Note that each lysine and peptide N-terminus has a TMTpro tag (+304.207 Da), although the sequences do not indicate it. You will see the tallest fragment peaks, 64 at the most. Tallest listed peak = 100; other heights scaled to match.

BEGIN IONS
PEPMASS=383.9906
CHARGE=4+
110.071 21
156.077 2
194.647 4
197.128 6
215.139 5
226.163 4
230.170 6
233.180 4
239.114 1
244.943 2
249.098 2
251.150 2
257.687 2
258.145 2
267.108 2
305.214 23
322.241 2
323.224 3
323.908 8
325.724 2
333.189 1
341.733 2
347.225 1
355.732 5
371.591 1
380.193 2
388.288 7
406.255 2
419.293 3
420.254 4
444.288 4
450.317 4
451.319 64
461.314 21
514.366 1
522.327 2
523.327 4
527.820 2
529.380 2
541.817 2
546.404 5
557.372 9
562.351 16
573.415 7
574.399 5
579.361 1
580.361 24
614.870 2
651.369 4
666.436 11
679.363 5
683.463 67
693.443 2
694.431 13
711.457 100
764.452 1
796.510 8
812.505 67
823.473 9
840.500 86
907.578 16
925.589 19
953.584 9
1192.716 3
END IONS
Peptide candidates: {"RIHELEK": "95%"}
Chemical formula: C56[13C]14H119N15[15N]4O18 | Error: +0.1 ppm | Bond coverage: 6 of 6 | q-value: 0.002 | Observed mass: 1531.933 Da | Order not fixed by the main ion series: none
Assigned peaks: b3 at 711.46 | b4 at 840.50 | a4 at 812.51 | a3 at 683.46 | y1 at 451.32 | y2 at 580.36 | whole tag at 305.21 | immonium H at 110.07 | b1 at 461.31 | a5 at 925.59 | y2-H2O at 562.35 | b3-NH3 at 694.43 | b2-NH3 at 557.37 | b5 at 953.58 | b4-NH3 at 823.47 | a2 at 546.40 | b2 at 574.40 | y1²⁺ at 226.16 | b6²⁺ at 541.82 | int(HE-H2O) at 249.10 | int(IH) at 251.15 | int(HE) at 267.11 | y3 at 693.44 | int(IHE) at 380.19 | int(HE-CO) at 239.11 | y3²⁺ at 347.23

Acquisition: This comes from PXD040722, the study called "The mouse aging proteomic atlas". Material from Mus musculus was analysed. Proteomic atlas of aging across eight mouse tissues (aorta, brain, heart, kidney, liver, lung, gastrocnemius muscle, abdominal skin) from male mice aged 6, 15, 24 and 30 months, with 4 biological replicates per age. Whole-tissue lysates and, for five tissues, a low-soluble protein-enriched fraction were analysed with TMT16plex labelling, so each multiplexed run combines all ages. Recorded for this sample: strain: C57BL/6J; genotype: wild type; mixed in run: ages 6, 15, 24 and 30 months. Protease: trypsin. The experiment used Orbitrap Fusion Lumos as its mass spectrometer.